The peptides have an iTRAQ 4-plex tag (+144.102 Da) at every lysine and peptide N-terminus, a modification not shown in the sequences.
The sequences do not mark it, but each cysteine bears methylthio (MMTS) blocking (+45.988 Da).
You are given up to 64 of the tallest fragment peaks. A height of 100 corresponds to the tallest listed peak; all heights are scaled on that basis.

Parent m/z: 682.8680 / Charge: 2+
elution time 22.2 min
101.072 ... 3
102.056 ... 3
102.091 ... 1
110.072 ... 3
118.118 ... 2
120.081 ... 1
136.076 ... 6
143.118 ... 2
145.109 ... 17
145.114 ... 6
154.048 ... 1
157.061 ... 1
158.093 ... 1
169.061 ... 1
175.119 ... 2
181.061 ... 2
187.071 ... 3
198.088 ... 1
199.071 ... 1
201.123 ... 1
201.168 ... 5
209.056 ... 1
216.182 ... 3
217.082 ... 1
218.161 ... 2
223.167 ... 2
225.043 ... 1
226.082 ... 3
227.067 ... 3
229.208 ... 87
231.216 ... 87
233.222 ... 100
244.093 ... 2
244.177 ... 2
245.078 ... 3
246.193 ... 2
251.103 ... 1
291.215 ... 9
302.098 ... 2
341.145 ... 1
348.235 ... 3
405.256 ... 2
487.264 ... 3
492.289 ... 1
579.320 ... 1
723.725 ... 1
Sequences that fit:
#1 VQDEGISSGGK, 0.90
Chemical formula: C51[13C]6H97N15[15N]2O21
Monoisotopic mass: 1363.7187 Da
Error: +2.0 ppm
Protein: Reticulon-3 (Rtn3, Q9ES97)
Measured neutral mass: 1363.721 Da
Peaks accounted for: 101.07 is Q immonium, 102.06 is E immonium, 145.11 is cleaved tag, 216.18 is a1, 244.18 is b1, 291.22 is y1, 348.24 is y2, 405.26 is y3, 487.26 is b3, 492.29 is y4, 579.32 is y5

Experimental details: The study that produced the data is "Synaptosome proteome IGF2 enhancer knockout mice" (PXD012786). Sample source (organism): Mus musculus. Sample details: strain: 129S1 background; material: striatal synaptosomes; itraq channels: wild type and Igf2 enhancer knockout striatum pools. Protease for the digest: trypsin. Source instrument: Q Exactive.